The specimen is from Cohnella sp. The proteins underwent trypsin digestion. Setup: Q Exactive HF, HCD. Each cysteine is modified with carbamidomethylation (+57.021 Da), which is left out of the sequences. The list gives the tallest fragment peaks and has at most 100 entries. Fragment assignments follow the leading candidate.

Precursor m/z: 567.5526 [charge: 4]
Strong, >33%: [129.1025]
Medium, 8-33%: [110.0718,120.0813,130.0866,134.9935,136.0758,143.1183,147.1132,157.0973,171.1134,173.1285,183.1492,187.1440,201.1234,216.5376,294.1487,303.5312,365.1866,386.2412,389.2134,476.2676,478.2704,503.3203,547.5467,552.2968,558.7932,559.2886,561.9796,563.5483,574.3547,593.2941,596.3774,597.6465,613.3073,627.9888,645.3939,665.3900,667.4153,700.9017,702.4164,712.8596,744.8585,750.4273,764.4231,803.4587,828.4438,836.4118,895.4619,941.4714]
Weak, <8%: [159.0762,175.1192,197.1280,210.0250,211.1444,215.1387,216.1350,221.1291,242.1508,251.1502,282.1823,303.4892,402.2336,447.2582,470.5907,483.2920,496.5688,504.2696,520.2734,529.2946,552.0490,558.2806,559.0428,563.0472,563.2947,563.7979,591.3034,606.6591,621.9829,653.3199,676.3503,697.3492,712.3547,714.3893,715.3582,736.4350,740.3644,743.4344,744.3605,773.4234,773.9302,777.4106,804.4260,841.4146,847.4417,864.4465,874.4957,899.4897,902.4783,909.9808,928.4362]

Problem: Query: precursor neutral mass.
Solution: It is 2266.181 Da, since (m/z − 1.00728) × 4 gives that value.

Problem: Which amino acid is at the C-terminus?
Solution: The residue is lysine (K).

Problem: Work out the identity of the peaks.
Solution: 129.1025 -> y(1)-H2O, 110.0718 -> immonium H, 120.0813 -> immonium F, 627.9888 -> y(17)+++, 147.1132 -> y(1), 593.2941 -> y(5), 365.1866 -> y(3), 764.4231 -> b(15)++, 478.2704 -> y(4), 563.5483 -> parent-NH3++++ isotope, 386.2412 -> b(4), 941.4714 -> y(17)++, 836.4118 -> y(15)++, 596.3774 -> b(6), 294.1487 -> y(2), 476.2676 -> b(14)+++, 667.4153 -> b(7), 895.4619 -> b(17)++, 130.0866 -> y(1)-NH3, 712.8596 -> y(13)-CH4SO++ isotope, 496.5688 -> y(13)+++, 242.1508 -> b(5)++, 563.7979 -> parent-NH3++++ 2nd isotope, 740.3644 -> y(6), 744.3605 -> y(13)++, 563.2947 -> parent-NH3++++, 928.4362 -> y(8), 447.2582 -> b(13)+++, 841.4146 -> y(7), 563.0472 -> parent-H2O++++, 712.3547 -> y(13)-CH4SO++, 282.1823 -> internal PIA, 216.1350 -> b(2), 864.4465 -> y(8)-CH4SO, 483.2920 -> b(5), 777.4106 -> y(7)-CH4SO

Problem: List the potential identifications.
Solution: KSGLPIALHLDHGSTFDIAM[Oxidation]K [near certain]

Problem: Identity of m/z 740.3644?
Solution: The annotation at m/z 740.3644 is y(6), which stands for the last 6 residues (FDIAMK), charge 1+.

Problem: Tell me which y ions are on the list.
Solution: y1, y2, y3, y4, y5, y6, y7, y8, y13, y15 and y17.

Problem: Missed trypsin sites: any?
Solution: 1 left uncut: after K1.